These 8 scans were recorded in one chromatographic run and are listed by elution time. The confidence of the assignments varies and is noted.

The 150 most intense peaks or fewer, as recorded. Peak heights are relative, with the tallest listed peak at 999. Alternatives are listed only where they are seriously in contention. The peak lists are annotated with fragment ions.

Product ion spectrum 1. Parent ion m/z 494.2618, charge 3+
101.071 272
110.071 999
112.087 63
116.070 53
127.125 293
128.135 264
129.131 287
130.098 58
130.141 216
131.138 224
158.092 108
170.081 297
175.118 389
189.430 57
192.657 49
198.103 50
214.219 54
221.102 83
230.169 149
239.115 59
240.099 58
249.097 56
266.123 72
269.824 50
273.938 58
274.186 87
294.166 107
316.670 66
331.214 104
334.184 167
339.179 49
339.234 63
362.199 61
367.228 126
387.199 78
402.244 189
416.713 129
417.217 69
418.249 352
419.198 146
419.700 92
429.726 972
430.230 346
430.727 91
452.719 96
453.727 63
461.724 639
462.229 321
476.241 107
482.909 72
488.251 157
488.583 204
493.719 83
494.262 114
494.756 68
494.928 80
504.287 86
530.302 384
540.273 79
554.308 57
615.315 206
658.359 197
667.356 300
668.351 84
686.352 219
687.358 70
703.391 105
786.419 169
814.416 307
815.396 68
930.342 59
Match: no peptide assigned

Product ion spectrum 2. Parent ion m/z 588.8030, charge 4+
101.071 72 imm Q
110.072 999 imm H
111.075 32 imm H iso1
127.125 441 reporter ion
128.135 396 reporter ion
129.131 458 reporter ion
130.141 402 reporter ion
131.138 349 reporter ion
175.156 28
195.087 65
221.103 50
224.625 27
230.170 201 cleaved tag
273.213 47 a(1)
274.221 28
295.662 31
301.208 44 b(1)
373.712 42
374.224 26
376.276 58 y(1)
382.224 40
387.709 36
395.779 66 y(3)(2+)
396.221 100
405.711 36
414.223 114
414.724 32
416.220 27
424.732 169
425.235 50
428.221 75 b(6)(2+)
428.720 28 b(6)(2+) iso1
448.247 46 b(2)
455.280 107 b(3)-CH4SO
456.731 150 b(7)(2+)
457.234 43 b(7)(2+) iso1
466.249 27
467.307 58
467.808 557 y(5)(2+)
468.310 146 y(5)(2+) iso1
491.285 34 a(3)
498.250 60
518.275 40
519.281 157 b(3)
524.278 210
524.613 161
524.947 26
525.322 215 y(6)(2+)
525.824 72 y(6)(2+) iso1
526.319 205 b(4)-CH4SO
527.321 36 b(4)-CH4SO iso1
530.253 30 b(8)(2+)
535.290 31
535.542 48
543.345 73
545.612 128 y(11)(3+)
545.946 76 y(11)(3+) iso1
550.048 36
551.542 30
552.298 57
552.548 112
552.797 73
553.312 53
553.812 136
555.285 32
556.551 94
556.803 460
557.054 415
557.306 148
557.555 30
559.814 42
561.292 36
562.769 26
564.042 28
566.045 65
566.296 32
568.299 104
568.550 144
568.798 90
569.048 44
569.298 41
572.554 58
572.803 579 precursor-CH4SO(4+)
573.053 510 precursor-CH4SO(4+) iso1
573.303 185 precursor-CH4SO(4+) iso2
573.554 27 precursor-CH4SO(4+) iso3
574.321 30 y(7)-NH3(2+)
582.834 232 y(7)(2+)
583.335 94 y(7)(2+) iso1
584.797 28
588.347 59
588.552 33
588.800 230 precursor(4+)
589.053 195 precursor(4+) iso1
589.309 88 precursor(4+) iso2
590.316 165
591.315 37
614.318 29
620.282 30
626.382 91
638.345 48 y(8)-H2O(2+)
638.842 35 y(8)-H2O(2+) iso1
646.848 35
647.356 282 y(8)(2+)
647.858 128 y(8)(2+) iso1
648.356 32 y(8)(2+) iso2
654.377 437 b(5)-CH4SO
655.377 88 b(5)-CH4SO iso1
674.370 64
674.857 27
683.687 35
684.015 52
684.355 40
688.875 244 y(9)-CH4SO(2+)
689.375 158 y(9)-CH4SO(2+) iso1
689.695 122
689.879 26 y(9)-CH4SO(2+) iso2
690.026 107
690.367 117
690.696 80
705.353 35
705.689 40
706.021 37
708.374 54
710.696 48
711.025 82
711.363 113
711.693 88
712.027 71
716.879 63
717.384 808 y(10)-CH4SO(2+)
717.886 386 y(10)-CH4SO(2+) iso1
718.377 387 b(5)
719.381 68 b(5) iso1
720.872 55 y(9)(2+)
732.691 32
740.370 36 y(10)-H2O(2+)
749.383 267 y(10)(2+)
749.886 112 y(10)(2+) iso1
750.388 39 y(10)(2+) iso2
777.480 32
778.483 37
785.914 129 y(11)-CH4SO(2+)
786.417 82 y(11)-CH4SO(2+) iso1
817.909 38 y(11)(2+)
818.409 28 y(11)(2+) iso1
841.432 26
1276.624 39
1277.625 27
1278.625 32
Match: (tmt)-AM(ox)AAQHGM(ox)EDDGSGK(tmt)K(tmt), 99%

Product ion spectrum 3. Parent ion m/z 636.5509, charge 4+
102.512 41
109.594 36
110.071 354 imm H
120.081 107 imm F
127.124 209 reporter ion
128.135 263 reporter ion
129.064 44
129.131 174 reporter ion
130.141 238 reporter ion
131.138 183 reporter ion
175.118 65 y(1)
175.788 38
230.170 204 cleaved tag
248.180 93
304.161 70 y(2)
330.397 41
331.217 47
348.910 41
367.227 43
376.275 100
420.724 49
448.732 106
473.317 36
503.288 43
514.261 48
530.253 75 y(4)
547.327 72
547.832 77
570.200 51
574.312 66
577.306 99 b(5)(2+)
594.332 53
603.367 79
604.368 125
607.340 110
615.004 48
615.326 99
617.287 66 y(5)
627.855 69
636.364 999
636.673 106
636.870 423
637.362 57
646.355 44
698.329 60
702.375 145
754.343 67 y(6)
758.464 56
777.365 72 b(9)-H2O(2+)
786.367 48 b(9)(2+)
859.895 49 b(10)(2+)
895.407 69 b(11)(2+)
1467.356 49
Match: (tmt)-K(tmt)C(cam)QYDGNC(cam)SFAHSPEER, 95%

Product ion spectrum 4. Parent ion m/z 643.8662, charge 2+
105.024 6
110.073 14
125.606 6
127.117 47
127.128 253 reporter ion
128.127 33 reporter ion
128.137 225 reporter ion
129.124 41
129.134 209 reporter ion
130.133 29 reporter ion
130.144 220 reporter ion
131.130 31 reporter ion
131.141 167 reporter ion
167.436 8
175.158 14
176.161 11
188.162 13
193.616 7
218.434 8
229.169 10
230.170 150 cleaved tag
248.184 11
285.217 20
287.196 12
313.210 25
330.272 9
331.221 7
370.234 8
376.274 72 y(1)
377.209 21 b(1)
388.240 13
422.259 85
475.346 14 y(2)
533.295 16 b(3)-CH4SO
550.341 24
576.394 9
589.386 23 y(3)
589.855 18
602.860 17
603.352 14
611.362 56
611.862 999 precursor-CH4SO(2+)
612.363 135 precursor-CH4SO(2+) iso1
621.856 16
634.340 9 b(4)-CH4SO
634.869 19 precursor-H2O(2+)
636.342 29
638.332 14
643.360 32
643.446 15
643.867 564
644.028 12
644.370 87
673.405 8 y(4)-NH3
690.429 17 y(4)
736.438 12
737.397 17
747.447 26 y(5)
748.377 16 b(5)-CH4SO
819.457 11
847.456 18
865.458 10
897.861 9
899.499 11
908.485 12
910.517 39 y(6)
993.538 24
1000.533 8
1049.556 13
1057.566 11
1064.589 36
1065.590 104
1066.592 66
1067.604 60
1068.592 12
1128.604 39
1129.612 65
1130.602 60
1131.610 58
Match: (tmt)-M(ox)YGTNVK(tmt), 90%

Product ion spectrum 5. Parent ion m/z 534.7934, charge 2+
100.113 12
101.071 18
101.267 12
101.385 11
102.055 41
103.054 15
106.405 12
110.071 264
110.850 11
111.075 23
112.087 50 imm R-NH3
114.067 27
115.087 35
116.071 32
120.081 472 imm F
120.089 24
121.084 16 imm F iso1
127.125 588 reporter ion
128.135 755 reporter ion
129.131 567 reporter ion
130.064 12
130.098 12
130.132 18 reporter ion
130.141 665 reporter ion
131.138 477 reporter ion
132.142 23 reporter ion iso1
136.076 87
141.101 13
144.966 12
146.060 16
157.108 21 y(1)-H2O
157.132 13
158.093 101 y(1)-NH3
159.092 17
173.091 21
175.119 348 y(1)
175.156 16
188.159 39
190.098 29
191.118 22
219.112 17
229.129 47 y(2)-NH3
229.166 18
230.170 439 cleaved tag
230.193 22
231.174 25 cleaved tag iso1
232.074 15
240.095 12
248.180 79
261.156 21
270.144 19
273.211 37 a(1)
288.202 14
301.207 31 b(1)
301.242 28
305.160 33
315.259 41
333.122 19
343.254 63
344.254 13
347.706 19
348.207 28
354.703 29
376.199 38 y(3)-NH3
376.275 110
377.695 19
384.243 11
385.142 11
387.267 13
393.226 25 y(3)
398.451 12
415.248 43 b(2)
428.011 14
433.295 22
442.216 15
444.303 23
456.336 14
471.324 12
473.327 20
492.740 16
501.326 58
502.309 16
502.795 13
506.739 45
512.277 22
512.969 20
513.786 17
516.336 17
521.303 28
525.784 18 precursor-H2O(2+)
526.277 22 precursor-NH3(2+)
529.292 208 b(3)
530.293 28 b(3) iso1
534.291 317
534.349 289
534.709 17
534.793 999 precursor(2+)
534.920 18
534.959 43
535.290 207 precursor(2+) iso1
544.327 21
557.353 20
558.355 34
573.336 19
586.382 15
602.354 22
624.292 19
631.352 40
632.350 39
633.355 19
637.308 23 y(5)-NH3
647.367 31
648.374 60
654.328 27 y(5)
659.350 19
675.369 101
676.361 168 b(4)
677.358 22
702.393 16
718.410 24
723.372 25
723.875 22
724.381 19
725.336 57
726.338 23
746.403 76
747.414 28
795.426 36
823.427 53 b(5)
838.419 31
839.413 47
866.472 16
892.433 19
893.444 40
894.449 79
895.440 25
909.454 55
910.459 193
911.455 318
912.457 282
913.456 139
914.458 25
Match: (tmt)-ANNFFAR, 55%

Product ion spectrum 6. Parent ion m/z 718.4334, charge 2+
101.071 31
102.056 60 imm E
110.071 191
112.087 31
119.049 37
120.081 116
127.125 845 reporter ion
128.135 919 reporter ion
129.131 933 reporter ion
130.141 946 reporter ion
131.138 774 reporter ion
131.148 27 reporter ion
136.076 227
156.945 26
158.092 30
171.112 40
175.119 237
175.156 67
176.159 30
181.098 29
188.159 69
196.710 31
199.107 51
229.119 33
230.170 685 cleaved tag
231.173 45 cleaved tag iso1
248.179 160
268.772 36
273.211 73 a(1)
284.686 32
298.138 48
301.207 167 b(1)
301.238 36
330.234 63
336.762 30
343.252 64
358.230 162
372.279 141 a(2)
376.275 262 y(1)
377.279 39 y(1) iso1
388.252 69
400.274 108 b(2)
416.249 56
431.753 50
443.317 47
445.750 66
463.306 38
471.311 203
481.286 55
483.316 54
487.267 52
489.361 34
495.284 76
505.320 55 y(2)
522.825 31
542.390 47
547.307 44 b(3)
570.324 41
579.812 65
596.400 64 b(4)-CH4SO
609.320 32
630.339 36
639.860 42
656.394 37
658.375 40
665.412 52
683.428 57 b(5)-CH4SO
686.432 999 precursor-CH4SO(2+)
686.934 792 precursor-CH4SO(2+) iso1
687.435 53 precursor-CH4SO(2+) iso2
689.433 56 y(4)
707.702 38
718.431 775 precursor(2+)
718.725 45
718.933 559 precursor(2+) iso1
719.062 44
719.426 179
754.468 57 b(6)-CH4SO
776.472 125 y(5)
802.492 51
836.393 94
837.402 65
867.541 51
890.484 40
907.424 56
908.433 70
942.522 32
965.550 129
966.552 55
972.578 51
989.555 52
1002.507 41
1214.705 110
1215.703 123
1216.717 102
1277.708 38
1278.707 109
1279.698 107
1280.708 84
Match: (tmt)-AVM(ox)ISAIEK(tmt), 85%

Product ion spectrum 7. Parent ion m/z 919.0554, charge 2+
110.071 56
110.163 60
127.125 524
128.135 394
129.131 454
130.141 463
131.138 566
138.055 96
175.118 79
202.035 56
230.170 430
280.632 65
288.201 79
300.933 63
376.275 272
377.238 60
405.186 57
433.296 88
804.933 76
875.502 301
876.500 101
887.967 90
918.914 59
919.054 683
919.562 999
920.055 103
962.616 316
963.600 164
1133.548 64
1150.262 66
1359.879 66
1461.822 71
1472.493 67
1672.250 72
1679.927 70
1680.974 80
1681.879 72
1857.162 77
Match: none found

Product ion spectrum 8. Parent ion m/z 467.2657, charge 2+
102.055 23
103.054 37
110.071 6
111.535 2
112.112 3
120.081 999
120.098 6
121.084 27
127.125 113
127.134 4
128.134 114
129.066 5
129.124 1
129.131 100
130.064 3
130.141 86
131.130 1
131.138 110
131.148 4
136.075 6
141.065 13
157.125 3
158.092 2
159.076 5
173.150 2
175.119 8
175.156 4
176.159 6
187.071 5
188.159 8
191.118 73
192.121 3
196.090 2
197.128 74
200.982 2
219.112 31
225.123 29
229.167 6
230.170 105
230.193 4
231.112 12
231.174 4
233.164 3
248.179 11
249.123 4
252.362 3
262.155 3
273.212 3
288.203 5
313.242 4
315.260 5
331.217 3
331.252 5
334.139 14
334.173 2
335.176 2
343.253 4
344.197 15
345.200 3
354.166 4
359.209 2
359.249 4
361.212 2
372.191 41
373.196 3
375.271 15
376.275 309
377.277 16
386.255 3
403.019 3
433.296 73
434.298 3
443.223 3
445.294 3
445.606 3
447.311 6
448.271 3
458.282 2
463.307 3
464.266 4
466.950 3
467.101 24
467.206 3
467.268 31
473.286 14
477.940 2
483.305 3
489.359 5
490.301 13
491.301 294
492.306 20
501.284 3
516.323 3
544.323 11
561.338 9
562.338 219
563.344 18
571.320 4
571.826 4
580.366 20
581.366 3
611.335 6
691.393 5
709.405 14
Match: unassigned

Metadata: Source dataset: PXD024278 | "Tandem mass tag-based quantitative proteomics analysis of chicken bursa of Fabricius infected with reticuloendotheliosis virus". The material is from Gallus gallus. Recorded for this sample: strain: specific-pathogen-free chicken; material: bursa of Fabricius; fraction: 8. Cleavage enzyme: trypsin. Fragment spectra were generated by HCD and measured on Q Exactive Plus.